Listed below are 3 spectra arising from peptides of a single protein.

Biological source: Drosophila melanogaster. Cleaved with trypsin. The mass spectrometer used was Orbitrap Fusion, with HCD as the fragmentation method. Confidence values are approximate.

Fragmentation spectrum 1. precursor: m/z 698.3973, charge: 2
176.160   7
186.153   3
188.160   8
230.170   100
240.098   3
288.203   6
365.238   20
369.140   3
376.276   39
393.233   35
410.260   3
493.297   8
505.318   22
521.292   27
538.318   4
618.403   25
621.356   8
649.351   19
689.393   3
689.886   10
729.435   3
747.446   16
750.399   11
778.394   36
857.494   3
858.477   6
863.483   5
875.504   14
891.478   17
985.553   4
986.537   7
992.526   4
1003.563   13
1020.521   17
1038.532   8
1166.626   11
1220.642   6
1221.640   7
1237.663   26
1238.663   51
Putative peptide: [+229.1629]-YQQELEK[+229.1629]
Posterior probability: 99%
Assignments: cleaved tag 230.170, a1 365.238, y1 376.276, b1 393.233, a2 493.297, y2 505.318, b2 521.292, y3 618.403, a3 621.356, b3 649.351, precursor-H2O(2+) 689.393, precursor-NH3(2+) 689.886, y4-H2O 729.435, y4 747.446, a4 750.399, b4 778.394, y5-H2O 857.494, y5-NH3 858.477, a5 863.483, y5 875.504, b5 891.478, y6-H2O 985.553, y6-NH3 986.537, a6 992.526, y6 1003.563, b6 1020.521

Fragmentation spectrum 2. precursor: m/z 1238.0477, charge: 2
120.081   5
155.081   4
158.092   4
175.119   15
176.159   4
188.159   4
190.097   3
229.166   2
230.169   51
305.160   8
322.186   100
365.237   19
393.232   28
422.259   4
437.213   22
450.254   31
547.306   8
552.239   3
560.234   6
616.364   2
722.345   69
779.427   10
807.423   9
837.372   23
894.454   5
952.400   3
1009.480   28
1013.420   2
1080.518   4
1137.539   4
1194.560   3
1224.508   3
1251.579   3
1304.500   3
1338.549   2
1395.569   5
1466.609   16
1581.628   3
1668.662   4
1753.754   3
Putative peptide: [+229.1629]-YGPPYSDAGGGGNTDDGLDDFR
Posterior probability: 99%
Assignments: F immonium 120.081, int(GP) 155.081, y1-NH3 158.092, y1 175.119, cleaved tag 230.169, y2-NH3 305.160, y2 322.186, a1 365.237, b1 393.232, a2 422.259, y3 437.213, b2 450.254, b3 547.306, y4 552.239, int(PPYSD) 560.234, y6 722.345, a5 779.427, b5 807.423, y7 837.372, b6 894.454, y8 952.400, b7 1009.480, y20(2+) 1013.420, b8 1080.518, b9 1137.539, b10 1194.560, y11 1224.508, b11 1251.579, y13 1338.549, y14 1395.569, y15 1466.609, y16 1581.628, y17 1668.662, b16 1753.754

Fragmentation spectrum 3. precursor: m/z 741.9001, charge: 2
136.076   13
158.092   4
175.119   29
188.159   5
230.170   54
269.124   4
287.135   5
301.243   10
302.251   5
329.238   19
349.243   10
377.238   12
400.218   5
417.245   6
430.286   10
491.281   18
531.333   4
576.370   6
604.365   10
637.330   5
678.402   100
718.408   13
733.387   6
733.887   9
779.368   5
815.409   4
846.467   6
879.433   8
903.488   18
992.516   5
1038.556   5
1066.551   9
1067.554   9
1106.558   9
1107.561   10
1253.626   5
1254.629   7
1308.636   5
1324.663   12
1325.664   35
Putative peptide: [+229.1629]-FNLNQGYLER
Posterior probability: 99%
Assignments: Y immonium 136.076, y1-NH3 158.092, y1 175.119, cleaved tag 230.170, y2-NH3 287.135, a1 349.243, b1 377.238, y3-NH3 400.218, y3 417.245, b2 491.281, a3 576.370, b3 604.365, y5 637.330, b4 718.408, precursor-NH3(2+) 733.387, precursor-NH3(2+) isotope 733.887, b5 846.467, y7 879.433, b6 903.488, y8 992.516, a7 1038.556, b7 1066.551, b7 isotope 1067.554, y9 1106.558, y9 isotope 1107.561

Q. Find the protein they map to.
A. Angiotensin-converting enzyme (Ance-3, Q8SXX2).

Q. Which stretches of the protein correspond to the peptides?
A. YGPPYSDAGGGGNTDDGLDDFR (60-81), FNLNQGYLER (188-197), YQQELEK (206-212).

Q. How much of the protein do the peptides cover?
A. Out of 844 residues, 39; that is 5%.